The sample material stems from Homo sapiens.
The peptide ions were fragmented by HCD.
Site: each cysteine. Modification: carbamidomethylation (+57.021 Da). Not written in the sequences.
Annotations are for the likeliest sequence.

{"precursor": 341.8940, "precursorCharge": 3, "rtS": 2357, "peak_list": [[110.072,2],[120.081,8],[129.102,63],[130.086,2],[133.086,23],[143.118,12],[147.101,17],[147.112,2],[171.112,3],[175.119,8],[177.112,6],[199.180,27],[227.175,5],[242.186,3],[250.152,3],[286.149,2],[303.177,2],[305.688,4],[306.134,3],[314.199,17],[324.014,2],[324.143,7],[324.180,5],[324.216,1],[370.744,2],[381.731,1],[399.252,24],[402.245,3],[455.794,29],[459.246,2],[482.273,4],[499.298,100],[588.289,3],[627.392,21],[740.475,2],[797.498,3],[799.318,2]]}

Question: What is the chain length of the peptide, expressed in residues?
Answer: Residue count: 9.

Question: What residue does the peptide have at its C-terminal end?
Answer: It is arginine (R).

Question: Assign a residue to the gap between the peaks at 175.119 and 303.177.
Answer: Measured gap 128.058 versus residue mass 128.059: a match to glutamine (Q).

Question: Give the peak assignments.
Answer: {"175.119": "y1 +R", "303.177": "y2 +Q", "402.245": "y3 +V", "499.298": "y4 +P", "250.152": "y4++", "627.392": "y5 +K", "314.199": "y5++", "740.475": "y6 +I", "370.744": "y6++", "797.498": "y7 +G", "399.252": "y7++", "455.794": "y8++ +L", "227.175": "b2 +IL", "286.149": "y2-NH3", "482.273": "y4-NH3", "305.688": "y5-NH3++", "199.180": "a2", "143.118": "internal-LG-CO", "171.112": "internal-LG", "242.186": "internal-IK"}

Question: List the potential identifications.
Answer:
1) ILGIKPVQR 99%

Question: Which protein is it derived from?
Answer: Arginine--tRNA ligase, cytoplasmic (RARS1, P54136), residues 651 to 659.

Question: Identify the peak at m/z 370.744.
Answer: At m/z 370.744: y6++, corresponding to the last 6 residues (IKPVQR), charge 2+.

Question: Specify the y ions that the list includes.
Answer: y1, y2, y3, y4, y5, y6, y7 and y8.

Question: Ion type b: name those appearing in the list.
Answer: b2.